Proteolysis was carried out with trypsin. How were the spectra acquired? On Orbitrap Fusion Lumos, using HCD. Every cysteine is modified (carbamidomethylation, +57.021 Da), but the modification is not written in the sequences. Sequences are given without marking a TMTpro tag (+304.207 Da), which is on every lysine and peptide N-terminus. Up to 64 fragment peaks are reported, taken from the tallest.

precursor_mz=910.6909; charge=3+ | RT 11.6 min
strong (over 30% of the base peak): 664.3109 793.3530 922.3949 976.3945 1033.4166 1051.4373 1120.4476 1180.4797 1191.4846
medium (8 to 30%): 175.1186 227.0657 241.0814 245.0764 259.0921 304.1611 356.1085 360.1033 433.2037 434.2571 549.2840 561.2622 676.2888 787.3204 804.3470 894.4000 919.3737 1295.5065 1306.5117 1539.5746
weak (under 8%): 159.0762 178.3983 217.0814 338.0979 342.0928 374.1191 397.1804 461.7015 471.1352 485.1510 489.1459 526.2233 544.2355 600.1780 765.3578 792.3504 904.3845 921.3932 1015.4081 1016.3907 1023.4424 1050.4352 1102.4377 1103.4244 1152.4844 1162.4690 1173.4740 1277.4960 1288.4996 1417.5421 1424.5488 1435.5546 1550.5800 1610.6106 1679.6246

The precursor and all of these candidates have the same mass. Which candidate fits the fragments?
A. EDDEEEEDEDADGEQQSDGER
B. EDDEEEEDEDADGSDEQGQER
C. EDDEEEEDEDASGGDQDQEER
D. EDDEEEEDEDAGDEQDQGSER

C fits best.

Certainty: 0.99
Fragment ions: 1033.4166: y9, 1120.4476: y10, 922.3949: b5, 1051.4373: b6, 793.3530: b4, 1180.4797: b7, 976.3945: y8, 664.3109: b3, 1191.4846: y11, 804.3470: y6, 561.2622: y4, 245.0764: internal DE, 1306.5117: y12, 1295.5065: b8, 676.2888: y5, 241.0814: internal EE-H2O, 304.1611: y2, 919.3737: y7, 356.1085: internal DEE-H2O, 259.0921: internal EE, 175.1186: y1, 360.1033: internal DDE, 433.2037: y3, 1539.5746: b10, 549.2840: b2, 227.0657: internal DE-H2O, 434.2571: b1, 787.3204: y6-NH3, 894.4000: a5, 1023.4424: a6, 1424.5488: b9, 374.1191: internal DEE, 1102.4377: y10-H2O, 1550.5800: y14, 342.0928: internal DDE-H2O, 904.3845: b5-H2O, 1435.5546: y13, 1162.4690: b7-H2O, 217.0814: internal DE-CO, 765.3578: a4, 1152.4844: a7, 544.2355: y4-NH3, 1610.6106: b11, 1015.4081: y9-H2O, 1016.3907: y9-NH3, 1277.4960: b8-H2O, 1173.4740: y11-H2O, 1288.4996: y12-H2O, 1103.4244: y10-NH3, 489.1459: internal DDEE, 1417.5421: y13-H2O, 159.0762: internal AS, 1679.6246: y15